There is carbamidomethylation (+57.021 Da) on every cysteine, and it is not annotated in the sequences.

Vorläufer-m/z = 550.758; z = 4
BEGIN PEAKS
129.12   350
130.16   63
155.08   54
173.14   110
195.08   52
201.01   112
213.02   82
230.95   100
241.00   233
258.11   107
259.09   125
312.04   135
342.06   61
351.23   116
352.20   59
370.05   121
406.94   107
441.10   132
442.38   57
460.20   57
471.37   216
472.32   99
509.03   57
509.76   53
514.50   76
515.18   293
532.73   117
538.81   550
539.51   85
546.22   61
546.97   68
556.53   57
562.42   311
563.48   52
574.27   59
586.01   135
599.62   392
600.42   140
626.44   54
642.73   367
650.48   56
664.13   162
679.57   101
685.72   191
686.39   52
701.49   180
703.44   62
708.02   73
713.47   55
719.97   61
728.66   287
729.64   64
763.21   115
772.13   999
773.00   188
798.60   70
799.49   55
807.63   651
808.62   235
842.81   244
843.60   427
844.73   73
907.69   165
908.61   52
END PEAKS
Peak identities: y4+ (471.37), y6+ +TE (701.49), y6++ (351.23), y11++ (586.01), y12++ +R (664.13), y13++ +E (728.66), y14++ +S (772.13), y14+++ (515.18), y15++ +A (807.63), y15+++ (538.81), y16++ +A (842.81), y16+++ (562.42), y17++ +E (907.69), b2+ +GA (129.12), b3+ +E (258.11)
ID: GAEEEAASERPGGEETEARPK
Confidence in the match: near certain
Other candidates: n/a
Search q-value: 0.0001 | From protein: ATP-dependent Clp protease ATP-binding subunit ClpA (clpA, A0A1S1P5W2) | Taxon: Methylorubrum extorquens | Precursor neutral mass: 2199.003 Da | Order taken from the database: G1-A2, P11-E15, T16-E17, A18-K21

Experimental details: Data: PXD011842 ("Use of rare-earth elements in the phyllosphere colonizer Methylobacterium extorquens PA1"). The sample comes from Methylorubrum extorquens PA1. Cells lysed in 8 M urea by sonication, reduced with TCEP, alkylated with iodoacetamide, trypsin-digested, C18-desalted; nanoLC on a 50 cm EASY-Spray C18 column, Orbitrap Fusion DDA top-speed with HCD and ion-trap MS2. Sample conditions: strain: PA1; material: bacterial cells. The protease here was trypsin. MS/MS on Orbitrap Fusion, fragmentation by HCD. MS2 resolution: low (0.5 m/z tolerance).